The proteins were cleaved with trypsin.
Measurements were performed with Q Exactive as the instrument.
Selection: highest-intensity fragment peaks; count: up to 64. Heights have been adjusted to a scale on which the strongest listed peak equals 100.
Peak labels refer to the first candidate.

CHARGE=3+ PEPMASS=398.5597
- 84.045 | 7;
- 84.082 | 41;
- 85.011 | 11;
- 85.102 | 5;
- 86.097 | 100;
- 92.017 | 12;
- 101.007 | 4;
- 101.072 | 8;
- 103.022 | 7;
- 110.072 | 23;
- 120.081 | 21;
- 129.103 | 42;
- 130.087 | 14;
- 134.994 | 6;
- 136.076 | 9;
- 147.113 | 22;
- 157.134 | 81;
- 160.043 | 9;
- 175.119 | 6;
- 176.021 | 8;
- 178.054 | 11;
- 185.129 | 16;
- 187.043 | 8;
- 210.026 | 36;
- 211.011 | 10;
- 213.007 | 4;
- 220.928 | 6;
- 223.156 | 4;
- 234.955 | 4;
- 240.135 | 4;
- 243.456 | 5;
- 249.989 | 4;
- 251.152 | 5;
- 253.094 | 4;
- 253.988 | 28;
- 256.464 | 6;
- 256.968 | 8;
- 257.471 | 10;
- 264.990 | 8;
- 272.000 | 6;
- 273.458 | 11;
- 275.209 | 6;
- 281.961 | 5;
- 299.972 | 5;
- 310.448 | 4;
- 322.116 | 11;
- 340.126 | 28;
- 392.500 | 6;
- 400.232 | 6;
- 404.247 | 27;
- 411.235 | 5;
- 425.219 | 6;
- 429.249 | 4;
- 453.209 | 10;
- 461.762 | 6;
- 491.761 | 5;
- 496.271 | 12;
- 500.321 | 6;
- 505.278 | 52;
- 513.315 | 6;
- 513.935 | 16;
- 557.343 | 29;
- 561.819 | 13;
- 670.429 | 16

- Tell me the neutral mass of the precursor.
  M = (m/z − 1.00728) × 3 = 1192.657 Da.

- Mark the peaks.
  84.045 = Q-NH3 immonium, 84.082 = K-NH3 immonium, 86.097 = L/I immonium, 101.072 = Q immonium, 110.072 = H immonium, 129.103 = y(1)-H2O, 130.087 = y(1)-NH3, 147.113 = y(1), 157.134 = a(2), 185.129 = b(2), 223.156 = HI-CO internal, 251.152 = HI internal, 253.094 = DH internal, 275.209 = y(2), 322.116 = SDH-H2O internal, 340.126 = SDH internal, 404.247 = y(7) 2+, 411.235 = GPQK internal, 453.209 = LSDH internal, 461.762 = y(8) 2+, 496.271 = y(9)-H2O 2+, 500.321 = y(4), 505.278 = y(9) 2+, 557.343 = y(5), 561.819 = y(10) 2+, 670.429 = y(6)

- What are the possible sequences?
  ALSDHIGPQKK
Estimated confidence: 0.99